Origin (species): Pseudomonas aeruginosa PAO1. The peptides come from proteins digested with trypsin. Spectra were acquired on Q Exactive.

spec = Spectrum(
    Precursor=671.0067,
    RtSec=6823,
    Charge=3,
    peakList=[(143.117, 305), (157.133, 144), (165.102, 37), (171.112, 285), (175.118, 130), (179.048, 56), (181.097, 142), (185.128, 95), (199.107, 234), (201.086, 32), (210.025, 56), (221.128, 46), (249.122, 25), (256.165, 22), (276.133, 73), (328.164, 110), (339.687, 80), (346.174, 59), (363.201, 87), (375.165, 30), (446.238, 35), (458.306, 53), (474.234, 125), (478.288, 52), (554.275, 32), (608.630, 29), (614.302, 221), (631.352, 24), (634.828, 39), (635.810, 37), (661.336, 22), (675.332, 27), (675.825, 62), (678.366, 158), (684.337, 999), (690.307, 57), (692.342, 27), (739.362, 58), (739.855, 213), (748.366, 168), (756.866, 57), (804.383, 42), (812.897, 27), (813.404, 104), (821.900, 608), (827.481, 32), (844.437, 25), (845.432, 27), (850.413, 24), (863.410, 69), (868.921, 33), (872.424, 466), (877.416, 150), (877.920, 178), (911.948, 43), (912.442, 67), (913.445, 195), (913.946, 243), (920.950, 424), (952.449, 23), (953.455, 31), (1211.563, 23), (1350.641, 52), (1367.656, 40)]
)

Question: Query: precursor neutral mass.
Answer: It is 2009.998 Da, since (m/z − 1.00728) × 3 gives that value.

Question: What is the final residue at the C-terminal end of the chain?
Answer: R, that is, arginine.

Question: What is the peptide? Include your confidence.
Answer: GIPTFQPYNLSDAEFRR
Reliability: 0.99
Alternative assignments: none close

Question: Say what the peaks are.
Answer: 175.12 = y1; 478.29 = y3; 678.37 = y5; 339.69 = y5++; 554.28 = y9++; 635.81 = y10++; 1367.66 = y11; 684.34 = y11++; 748.37 = y12++; 821.90 = y13++; 872.42 = y14++; 920.95 = y15++; 614.30 = y15+++; 171.11 = b2; 661.34 = y5-NH3; 1350.64 = y11-NH3; 675.33 = y11-H2O++; 675.83 = y11-NH3++; 739.36 = y12-H2O++; 739.86 = y12-NH3++; 812.90 = y13-H2O++; 911.95 = y15-H2O++; 912.44 = y15-NH3++; 143.12 = a2; 181.10 = internal PT-H2O; 199.11 = internal PT; 201.09 = internal AE; 221.13 = internal TF-CO; 249.12 = internal TF; 276.13 = internal FQ; 328.16 = internal PTF-H2O; 346.17 = internal PTF; 375.17 = internal PYN; 474.23 = internal PTFQ; 690.31 = internal PYNLSD